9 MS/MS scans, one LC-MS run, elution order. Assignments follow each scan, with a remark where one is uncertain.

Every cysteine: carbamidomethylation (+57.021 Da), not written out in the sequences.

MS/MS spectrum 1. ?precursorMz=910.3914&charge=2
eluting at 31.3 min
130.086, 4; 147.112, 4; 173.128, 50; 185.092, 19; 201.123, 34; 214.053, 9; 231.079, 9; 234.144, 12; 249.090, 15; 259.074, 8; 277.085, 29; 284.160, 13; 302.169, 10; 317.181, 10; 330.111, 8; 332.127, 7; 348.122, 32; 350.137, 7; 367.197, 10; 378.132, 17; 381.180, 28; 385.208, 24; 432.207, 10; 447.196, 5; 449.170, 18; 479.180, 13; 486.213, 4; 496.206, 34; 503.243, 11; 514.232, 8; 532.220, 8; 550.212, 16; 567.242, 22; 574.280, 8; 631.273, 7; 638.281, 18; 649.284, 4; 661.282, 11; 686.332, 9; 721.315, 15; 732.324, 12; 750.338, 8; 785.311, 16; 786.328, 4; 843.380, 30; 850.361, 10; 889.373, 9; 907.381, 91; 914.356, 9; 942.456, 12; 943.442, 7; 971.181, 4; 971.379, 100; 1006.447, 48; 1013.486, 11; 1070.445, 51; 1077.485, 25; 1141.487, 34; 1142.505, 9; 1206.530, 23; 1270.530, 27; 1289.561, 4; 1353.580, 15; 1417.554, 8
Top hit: SITTM(ox)EAVGEM(diox)AADMSK
Assignment confidence: 0.50
Competing matches: SITTM(ox)EAVGEMAADM(diox)SK, probability 0.35
Marked peaks, assuming the first:
- 130.09: y1-NH3
- 147.11: y1
- 173.13: a2
- 201.12: b2
- 234.14: y2
- 284.16: b3-H2O
- 302.17: b3
- 330.11: int M(ox)EA-H2O
- 332.13: int TTM(ox)-H2O
- 348.12: int M(ox)EA
- 350.14: int TTM(ox)
- 378.13: int TM(ox)E
- 385.21: b4-H2O
- 449.17: y8-NH3(2+)
- 479.18: int TTM(ox)E
- 661.28: b6-H2O
- 686.33: b7-CH4SO
- 732.32: b7-H2O
- 750.34: b7
- 785.31: y7
- 914.36: y8
- 971.38: y9
- 1070.45: y10
- 1141.49: y11
- 1270.53: y12
- 1417.55: y13

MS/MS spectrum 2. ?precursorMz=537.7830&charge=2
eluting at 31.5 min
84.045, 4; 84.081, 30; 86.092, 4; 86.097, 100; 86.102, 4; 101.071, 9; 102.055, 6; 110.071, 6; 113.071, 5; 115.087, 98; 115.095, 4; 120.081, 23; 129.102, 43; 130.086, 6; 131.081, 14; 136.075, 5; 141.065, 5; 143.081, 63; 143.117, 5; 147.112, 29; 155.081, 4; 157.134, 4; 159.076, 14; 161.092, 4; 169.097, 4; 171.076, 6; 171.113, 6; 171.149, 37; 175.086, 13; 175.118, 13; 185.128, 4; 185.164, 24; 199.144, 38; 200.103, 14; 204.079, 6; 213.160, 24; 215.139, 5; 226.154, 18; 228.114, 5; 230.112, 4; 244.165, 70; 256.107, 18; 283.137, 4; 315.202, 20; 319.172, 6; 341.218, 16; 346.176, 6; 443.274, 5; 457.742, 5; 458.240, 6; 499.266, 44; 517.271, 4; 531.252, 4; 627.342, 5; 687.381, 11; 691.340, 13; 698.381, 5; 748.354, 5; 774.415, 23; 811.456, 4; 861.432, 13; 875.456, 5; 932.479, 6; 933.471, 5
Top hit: AAGTSGLW(ox)APK
Assignment confidence: 0.90
Competing matches: n/a
Intensity explained: 64% | Taxon: Phaeocystis antarctica
Marked peaks:
- 84.08: imm(K-NH3)
- 86.10: imm(L/I)
- 115.09: a2
- 129.10: y1-H2O
- 130.09: y1-NH3
- 131.08: int GT-CO
- 141.07: int GT-H2O
- 143.08: b2
- 143.12: int GL-CO
- 147.11: y1
- 159.08: int GT
- 169.10: int AP
- 171.11: int GL
- 200.10: b3
- 226.15: y2-H2O
- 230.11: int AGT
- 244.17: y2
- 283.14: b4-H2O
- 315.20: y3
- 457.74: y9-H2O(2+)
- 499.27: y4-H2O
- 517.27: y4
- 687.38: y6
- 774.42: y7
- 875.46: y8
- 932.48: y9

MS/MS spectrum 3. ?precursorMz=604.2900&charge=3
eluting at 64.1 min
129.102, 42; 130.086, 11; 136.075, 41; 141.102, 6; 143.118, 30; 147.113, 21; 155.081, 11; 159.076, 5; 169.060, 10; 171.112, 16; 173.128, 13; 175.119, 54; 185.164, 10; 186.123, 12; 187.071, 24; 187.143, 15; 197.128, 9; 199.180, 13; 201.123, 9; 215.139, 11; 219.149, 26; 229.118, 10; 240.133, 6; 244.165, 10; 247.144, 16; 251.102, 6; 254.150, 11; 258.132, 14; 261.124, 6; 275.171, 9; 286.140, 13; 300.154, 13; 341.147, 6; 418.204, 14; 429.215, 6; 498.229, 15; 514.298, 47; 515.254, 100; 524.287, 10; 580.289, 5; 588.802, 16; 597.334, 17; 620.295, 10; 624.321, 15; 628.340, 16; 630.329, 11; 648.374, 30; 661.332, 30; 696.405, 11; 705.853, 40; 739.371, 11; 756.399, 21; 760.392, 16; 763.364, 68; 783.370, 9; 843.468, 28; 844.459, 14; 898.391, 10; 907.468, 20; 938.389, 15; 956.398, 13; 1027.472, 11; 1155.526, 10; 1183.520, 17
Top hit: not identified

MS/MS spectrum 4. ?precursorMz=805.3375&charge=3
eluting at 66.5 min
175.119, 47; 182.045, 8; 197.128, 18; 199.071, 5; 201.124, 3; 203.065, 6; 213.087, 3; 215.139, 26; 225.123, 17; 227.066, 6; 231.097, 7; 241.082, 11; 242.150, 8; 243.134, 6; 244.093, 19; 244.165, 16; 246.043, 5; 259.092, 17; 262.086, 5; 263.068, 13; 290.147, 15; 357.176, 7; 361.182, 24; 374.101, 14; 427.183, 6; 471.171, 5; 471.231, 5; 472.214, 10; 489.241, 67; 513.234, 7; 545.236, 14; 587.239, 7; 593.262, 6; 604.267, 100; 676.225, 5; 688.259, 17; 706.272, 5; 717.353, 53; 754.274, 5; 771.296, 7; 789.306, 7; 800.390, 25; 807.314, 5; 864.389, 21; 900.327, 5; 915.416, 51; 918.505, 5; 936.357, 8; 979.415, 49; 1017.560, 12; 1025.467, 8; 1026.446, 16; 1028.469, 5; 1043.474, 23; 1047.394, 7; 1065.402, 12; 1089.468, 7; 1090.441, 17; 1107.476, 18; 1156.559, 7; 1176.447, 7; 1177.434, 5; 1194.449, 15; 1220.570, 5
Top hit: ELGENM(diox)TEEELQDM(ox)IDQADR
Assignment confidence: 0.85
Competing matches: n/a
Intensity explained: 81% | Taxon: Phaeocystis antarctica
Marked peaks:
- 175.12: y1
- 213.09: int TE-H2O
- 215.14: a2
- 225.12: b2-H2O
- 231.10: int TE
- 241.08: int EE-H2O
- 242.15: int LQ
- 243.13: b2
- 244.09: int EN
- 259.09: int EE
- 263.07: int DM(ox)
- 290.15: y2
- 357.18: int LQD
- 361.18: y3
- 471.23: y4-H2O
- 472.21: y4-NH3
- 489.24: y4
- 545.24: y9-H2O(2+)
- 587.24: y5-NH3
- 604.27: y5
- 688.26: b6-H2O
- 706.27: b6
- 717.35: y6
- 789.31: b7-H2O
- 800.39: y7-CH4SO
- 807.31: b7
- 864.39: y7
- 915.42: y8-CH4SO
- 936.36: b8
- 979.42: y8
- 1043.47: y9-CH4SO
- 1047.39: b9-H2O
- 1065.40: b9
- 1089.47: y9-H2O
- 1090.44: y9-NH3
- 1107.48: y9
- 1156.56: y10-CH4SO
- 1176.45: b10-H2O
- 1194.45: b10

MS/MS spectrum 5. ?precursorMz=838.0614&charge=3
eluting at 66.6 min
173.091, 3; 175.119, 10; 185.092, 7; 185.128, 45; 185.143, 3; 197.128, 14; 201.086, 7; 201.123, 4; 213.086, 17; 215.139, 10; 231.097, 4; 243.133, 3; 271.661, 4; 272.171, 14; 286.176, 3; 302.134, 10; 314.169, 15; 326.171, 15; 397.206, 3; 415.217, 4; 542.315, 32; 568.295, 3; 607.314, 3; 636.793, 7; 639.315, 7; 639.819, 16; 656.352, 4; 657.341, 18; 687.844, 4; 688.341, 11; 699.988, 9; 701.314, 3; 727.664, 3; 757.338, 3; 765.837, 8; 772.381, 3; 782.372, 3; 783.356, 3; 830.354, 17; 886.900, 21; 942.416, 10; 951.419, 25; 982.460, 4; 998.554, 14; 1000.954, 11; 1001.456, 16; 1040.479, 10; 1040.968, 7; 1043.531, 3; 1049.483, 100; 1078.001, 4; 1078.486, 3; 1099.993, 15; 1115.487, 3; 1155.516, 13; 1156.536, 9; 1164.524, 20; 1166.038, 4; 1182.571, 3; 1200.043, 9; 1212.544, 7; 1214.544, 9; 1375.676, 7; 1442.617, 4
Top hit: LAETPVELEEEE(me)EEVDDNRPR
Assignment confidence: 0.30
Competing matches: LAETPVELEEEEE(me)EVDDNRPR, probability 0.30; LAETPVELEEEEEE(me)VDDNRPR, probability 0.20; LAETPVELEEEEEEVD(me)DNRPR, probability 0.10
Taxon: Phaeocystis antarctica
Marked peaks, assuming the first:
- 173.09: int AE-CO
- 175.12: y1
- 185.13: b2
- 197.13: int PV
- 201.09: int AE
- 213.09: int ET-H2O
- 215.14: int EL-CO
- 231.10: int ET
- 243.13: int EL
- 271.66: y4(2+)
- 272.17: y2
- 286.18: a3
- 302.13: int AET
- 314.17: b3
- 326.17: int PVE
- 397.21: b4-H2O
- 415.22: b4
- 542.32: y4
- 568.30: int PVELE
- 636.79: y10(2+)
- 657.34: y5
- 701.31: y11(2+)
- 765.84: y12(2+)
- 830.35: y13(2+)
- 886.90: y14(2+)
- 942.42: y15-H2O(2+)
- 951.42: y15(2+)
- 982.46: y8-H2O
- 1000.95: y16(2+)
- 1001.46: y16(2+)+i
- 1040.48: y17-H2O(2+)
- 1040.97: y17-NH3(2+)
- 1049.48: y17(2+)
- 1155.52: y19-H2O(2+)
- 1164.52: y19(2+)
- 1200.04: y20(2+)

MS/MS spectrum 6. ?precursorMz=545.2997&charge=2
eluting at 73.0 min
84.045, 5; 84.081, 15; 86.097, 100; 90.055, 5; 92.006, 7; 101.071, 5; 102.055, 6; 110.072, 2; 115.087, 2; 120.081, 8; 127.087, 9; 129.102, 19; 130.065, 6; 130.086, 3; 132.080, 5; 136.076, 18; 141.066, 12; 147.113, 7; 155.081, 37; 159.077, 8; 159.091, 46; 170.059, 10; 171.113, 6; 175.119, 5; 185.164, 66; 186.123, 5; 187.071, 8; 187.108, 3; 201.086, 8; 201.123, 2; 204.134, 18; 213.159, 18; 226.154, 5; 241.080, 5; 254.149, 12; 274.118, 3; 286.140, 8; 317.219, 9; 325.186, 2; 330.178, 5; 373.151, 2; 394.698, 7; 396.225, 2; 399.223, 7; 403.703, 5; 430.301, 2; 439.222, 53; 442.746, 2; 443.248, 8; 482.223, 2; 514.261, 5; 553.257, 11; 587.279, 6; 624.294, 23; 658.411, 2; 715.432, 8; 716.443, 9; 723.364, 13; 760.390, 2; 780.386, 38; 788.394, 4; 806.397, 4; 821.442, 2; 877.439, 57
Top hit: VLPGVAALQEA with a sodium ion in place of a proton (+21.982 Da); the site is not settled
Assignment confidence: 0.90
Competing matches: n/a
Taxon: Phaeocystis antarctica
Marked peaks:
- 84.05: imm(Q-NH3)
- 86.10: imm(L/I)
- 90.06: y1
- 101.07: imm(Q)
- 127.09: int PG-CO
- 155.08: int PG
- 171.11: int VA
- 185.16: a2
- 213.16: b2
- 241.08: y2
- 254.15: int PGV
- 325.19: int PGVA
- 396.23: int PGVAA
- 482.22: y4
- 553.26: y5
- 624.29: y6
- 723.36: y7
- 780.39: y8
- 877.44: y9

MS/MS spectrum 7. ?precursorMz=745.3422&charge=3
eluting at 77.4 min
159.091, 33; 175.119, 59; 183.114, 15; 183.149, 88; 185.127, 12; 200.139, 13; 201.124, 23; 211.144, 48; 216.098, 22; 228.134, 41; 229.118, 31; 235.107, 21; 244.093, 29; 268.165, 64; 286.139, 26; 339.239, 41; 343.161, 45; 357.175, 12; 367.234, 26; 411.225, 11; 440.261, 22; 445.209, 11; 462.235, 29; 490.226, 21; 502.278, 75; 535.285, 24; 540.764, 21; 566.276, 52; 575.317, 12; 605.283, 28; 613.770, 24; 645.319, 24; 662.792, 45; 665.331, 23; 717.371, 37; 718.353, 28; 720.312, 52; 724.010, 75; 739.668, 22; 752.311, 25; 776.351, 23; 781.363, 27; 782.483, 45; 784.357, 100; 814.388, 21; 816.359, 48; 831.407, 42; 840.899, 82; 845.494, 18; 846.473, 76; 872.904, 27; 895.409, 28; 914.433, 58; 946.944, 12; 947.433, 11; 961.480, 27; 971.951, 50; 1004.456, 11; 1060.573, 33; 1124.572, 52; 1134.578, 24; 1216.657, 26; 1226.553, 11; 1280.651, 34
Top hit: GGLDFLKDDENINSQPFM(ox)R + a sodium ion in place of a proton (+21.982 Da) (site open)
Assignment confidence: 0.85
Competing matches: GGLDFLKDDENINSQP(ox)FMR + a sodium ion in place of a proton (+21.982 Da) (site open), probability 0.05
Taxon: Phaeocystis antarctica
Marked peaks, assuming the first:
- 175.12: y1
- 200.14: a3
- 228.13: b3
- 286.14: int GLD
- 343.16: b4
- 462.24: a5
- 490.23: b5
- 502.28: y4-CH4SO
- 566.28: y4
- 613.77: b11(2+)
- 717.37: y6-CH4SO
- 720.31: y12-CH4SO(2+)
- 724.01: precursor-CH4SO(3+)
- 739.67: precursor-NH3(3+)
- 752.31: y12(2+)
- 781.36: y6
- 784.36: y13-CH4SO(2+)
- 816.36: y13(2+)
- 831.41: y7-CH4SO
- 840.90: y14-CH4SO(2+)
- 872.90: y14(2+)
- 895.41: y7

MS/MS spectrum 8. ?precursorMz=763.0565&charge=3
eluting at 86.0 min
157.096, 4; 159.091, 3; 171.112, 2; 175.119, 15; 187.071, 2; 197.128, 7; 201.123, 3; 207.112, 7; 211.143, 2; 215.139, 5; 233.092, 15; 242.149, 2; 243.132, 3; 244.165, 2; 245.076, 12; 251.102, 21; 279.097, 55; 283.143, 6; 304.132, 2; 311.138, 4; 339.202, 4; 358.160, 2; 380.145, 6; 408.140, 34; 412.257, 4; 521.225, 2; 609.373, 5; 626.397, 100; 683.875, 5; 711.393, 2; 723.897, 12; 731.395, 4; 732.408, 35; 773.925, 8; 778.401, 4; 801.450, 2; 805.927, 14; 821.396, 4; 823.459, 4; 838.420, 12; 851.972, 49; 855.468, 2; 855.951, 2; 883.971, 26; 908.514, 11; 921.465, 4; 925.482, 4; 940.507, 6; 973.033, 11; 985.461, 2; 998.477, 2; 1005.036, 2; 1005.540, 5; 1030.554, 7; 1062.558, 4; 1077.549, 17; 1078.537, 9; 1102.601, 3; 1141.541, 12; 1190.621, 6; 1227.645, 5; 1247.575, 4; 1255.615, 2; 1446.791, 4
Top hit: YDEIGVM(ox)PPLGRW(ox)DPLQIR
Assignment confidence: 0.65
Competing matches: YDEIGVM(ox)PP(ox)LGRWDPLQIR, probability 0.05
Marked peaks, assuming the first:
- 157.10: int GV
- 159.09: imm(W)
- 171.11: int IG
- 175.12: y1
- 211.14: int PL
- 215.14: int EI-CO
- 242.15: int LQ
- 243.13: int EI
- 245.08: int DE
- 251.10: a2
- 279.10: b2
- 304.13: int GVM(ox)
- 339.20: int PLQ
- 358.16: int DEI
- 380.15: a3
- 408.14: b3
- 521.23: b4
- 609.37: y5-NH3
- 626.40: y5
- 683.88: y11(2+)
- 723.90: y12-NH3(2+)
- 732.41: y12(2+)
- 773.93: y13-CH4SO(2+)
- 805.93: y13(2+)
- 823.46: y14-CH4SO(2+)
- 851.97: y15-CH4SO(2+)
- 855.47: y14(2+)
- 883.97: y15(2+)
- 908.51: y16-CH4SO(2+)
- 925.48: y7-H2O
- 940.51: y16(2+)
- 973.03: y17-CH4SO(2+)
- 1005.04: y17(2+)
- 1446.79: y12-NH3

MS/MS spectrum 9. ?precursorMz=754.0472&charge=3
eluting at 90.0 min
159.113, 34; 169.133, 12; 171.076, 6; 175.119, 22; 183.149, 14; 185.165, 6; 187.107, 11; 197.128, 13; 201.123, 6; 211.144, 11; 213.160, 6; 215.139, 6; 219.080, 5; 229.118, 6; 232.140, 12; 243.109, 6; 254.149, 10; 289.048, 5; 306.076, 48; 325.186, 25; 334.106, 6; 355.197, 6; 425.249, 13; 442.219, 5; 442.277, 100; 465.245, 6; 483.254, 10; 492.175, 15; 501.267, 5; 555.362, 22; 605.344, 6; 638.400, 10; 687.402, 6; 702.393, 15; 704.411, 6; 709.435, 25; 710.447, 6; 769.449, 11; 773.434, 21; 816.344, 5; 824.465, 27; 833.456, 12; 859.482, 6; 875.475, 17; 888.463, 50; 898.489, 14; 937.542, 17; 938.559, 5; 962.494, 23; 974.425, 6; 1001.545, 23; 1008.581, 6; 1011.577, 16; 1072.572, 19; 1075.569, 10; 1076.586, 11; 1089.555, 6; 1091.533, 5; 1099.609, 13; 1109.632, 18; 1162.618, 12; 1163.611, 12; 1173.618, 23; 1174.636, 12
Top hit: SVCEP(ox)VQTGITAIDAM(ox)IPIGR
Assignment confidence: 0.45
Competing matches: n/a
Marked peaks:
- 159.11: a2
- 175.12: y1
- 183.15: int IP-CO
- 187.11: b2
- 197.13: int IT-H2O
- 201.12: int ID-CO
- 211.14: int IP
- 215.14: int IT
- 219.08: int AM(ox)
- 229.12: int ID
- 232.14: y2
- 334.11: int DAM(ox)
- 425.25: y4-NH3
- 442.28: y4
- 555.36: y5
- 638.40: y6-CH4SO
- 702.39: y6
- 709.44: y7-CH4SO
- 773.43: y7
- 816.34: b7
- 824.47: y8-CH4SO
- 888.46: y8
- 937.54: y9-CH4SO
- 974.43: b9
- 1001.55: y9
- 1008.58: y10-CH4SO
- 1072.57: y10
- 1109.63: y11-CH4SO
- 1173.62: y11

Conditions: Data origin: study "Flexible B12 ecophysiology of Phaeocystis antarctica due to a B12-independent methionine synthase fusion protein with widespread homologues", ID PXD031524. The material is from Phaeocystis antarctica. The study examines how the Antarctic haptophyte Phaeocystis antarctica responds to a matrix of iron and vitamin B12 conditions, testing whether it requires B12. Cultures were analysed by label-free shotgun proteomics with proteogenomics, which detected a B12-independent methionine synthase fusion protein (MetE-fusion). Cleavage enzyme: trypsin. For these measurements the instrument was Q Exactive.